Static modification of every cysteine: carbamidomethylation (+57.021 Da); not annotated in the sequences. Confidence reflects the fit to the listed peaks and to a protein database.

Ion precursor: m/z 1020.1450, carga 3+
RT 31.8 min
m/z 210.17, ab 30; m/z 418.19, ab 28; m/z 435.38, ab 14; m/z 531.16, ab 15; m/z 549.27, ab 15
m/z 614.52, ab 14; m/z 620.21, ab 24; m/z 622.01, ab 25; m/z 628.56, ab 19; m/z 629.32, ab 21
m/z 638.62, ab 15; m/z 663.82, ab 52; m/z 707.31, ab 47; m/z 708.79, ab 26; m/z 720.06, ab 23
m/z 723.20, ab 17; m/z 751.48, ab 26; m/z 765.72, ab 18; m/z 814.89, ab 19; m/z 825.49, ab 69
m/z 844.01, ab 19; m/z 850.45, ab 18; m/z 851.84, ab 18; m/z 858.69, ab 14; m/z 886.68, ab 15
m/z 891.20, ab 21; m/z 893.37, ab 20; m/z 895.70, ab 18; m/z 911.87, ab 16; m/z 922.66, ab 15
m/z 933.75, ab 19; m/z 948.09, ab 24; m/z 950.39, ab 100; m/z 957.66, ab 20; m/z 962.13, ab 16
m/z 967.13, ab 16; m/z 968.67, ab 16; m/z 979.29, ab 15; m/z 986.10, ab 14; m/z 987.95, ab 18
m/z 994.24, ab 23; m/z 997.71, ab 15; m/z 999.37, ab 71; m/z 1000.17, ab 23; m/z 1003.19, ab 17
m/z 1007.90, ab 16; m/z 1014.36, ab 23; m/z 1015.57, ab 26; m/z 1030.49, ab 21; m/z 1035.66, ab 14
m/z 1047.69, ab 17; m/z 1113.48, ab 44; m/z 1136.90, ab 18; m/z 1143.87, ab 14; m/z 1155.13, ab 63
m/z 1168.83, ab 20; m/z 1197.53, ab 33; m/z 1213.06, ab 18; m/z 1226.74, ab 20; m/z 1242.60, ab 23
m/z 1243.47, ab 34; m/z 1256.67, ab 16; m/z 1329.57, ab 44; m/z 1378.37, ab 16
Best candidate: VGVSNRLVSSPCCIVTSEYGWSANMER (confidence 0.99)
Formula: C128H204N38O43S3 | Calculated mass: 3057.4107 Da | Share of listed intensity explained: 43% | Cleavages seen: 14 of 26 | Taxon: Caenorhabditis elegans | Measured neutral mass: 3057.413 Da | Residues whose order the peaks leave open: V1-V8, P11-C12, I14-V15, N24-M25, E26-R27
Fragment ions:
950.39	y8
999.37	b10
825.49	b8
707.31	y6
1113.48	y9
1329.57	y11
418.19	y3-NH3
708.79	b13++
622.01	y10++
620.21	y5
1242.60	y10
1014.36	precursor-H2O+++
1000.17	b10 isotope
1030.49	y17++
893.37	y7
814.89	b15++
765.72	b14++ or y13++
1378.37	b25++
1256.67	b12
549.27	y4

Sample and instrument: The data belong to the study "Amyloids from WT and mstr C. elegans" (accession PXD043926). The sample was obtained from Caenorhabditis elegans. The study profiles the amyloid proteome of Caenorhabditis elegans, comparing wild-type (N2) worms with an mstr strain. Amyloids were enriched from young adult worms and analysed by bottom-up proteomics. Sample details: strain: N2; genotype: wild type; material: whole worms; time: young adult; extract: amyloid enrichment (water-recovered, NaCl-precipitated insoluble fraction). For digestion, trypsin was used. The measurements used Orbitrap Fusion Lumos as the mass spectrometer and HCD for fragmentation. Fragment tolerance: 0.5 m/z.